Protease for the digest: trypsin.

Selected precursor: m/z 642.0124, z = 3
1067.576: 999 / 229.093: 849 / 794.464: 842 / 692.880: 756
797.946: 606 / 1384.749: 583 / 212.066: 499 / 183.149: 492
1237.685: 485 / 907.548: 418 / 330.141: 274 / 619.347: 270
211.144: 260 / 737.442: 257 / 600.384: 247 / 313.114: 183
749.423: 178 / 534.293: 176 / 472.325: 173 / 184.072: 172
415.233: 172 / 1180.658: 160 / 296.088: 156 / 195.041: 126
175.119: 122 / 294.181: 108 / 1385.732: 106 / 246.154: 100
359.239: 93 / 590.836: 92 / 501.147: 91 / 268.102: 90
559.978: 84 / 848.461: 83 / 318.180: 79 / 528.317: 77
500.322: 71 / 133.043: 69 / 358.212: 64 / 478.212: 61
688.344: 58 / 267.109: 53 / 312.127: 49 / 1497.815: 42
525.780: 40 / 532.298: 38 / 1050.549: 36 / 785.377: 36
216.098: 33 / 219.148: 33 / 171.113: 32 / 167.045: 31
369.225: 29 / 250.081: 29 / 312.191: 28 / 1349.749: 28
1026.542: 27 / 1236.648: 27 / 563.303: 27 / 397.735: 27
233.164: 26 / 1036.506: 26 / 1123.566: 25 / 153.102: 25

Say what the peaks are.
mz,ion
175.119,y1
246.154,y2
359.239,y3
472.325,y4
600.384,y5
737.442,y6
369.225,y6++
794.464,y7
397.735,y7++
907.548,y8
1067.576,y9
534.293,y9++
1180.658,y10
590.836,y10++
1237.685,y11
619.347,y11++
1384.749,y12
692.880,y12++
749.423,y13++
797.946,y14++
532.298,y14+++
229.093,b2
330.141,b3
1050.549,y9-NH3
525.780,y9-NH3++
212.066,b2-NH3
312.127,b3-H2O
313.114,b3-NH3
171.113,GI internal
183.149,PI-CO internal
211.144,PI internal
216.098,NT internal
294.181,TPI-H2O internal
312.191,TPI internal
318.180,IFG internal
358.212,PIF internal
415.233,PIFG internal
478.212,FGIC(cam) internal
528.317,PIFGI internal
688.344,PIFGIC(cam) internal
133.043,C(cam) immonium

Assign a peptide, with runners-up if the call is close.
#1 NNTPIFGIC(cam)LGHQLLAR - 0.99